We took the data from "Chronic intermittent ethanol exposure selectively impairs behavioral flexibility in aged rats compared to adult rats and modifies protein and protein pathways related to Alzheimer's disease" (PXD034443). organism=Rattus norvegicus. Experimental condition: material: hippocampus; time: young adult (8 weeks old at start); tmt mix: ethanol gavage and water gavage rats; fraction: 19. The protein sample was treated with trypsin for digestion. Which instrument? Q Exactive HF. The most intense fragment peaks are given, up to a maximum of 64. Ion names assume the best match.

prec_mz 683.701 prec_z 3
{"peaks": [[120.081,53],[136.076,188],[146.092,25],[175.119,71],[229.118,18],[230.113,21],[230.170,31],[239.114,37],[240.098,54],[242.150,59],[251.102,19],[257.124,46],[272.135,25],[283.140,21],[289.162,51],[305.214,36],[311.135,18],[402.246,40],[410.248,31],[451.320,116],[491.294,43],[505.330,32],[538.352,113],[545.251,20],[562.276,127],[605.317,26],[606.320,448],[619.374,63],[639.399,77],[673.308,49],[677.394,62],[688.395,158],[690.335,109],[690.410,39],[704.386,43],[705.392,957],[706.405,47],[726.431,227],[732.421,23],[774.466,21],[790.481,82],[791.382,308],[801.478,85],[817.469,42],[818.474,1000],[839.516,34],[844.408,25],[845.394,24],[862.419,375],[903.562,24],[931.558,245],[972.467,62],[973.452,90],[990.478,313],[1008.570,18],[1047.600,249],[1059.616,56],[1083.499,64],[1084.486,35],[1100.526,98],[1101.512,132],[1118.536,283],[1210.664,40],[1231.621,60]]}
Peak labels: {"175.119": "y1", "289.162": "y2", "402.246": "y3", "562.276": "y4", "690.335": "y5", "791.382": "y6", "862.419": "y7", "990.478": "y8", "1118.536": "y9", "1231.621": "y10", "491.294": "b1", "606.320": "b2", "705.392": "b3", "818.474": "b4", "931.558": "b5", "1059.616": "b6", "272.135": "y2-NH3", "545.251": "y4-NH3", "673.308": "y5-NH3", "844.408": "y7-H2O", "845.394": "y7-NH3", "972.467": "y8-H2O", "973.452": "y8-NH3", "1100.526": "y9-H2O", "1101.512": "y9-NH3", "677.394": "a3", "790.481": "a4", "903.562": "a5", "230.113": "internal TQ", "242.150": "internal IQ", "257.124": "internal QQ", "305.214": "whole tag"}
Rank 1: (tmtpro)-WDVLIQQATQC(cam)LNR
Probability correct: 0.99
PTMs: a TMTpro tag on the N-terminus and carbamidomethylation on C11
Elemental formula: C83[13C]7H146N24[15N]2O26S
Monoisotopic mass: 2048.0798 Da
Matched intensity: 72%
Cleavages seen: 13 of 13
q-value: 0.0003
Protein: Heterogeneous nuclear ribonucleoprotein U-like 1 (Hnrnpul1, D4A962)
Protein's organism: Rattus norvegicus
Neutral mass: 2048.081 Da
Residues whose order the peaks leave open: none
Likely interfering peptide: (tmtpro)-SINSILDYISTSK(tmtpro), 3+, precursor 683.73. Ions: y1 451.320, b2 505.330, y2 538.352, b3 619.374, y3 639.399, b4 706.405, y4 726.431, y5 839.516, b7 1047.600, b8 1210.664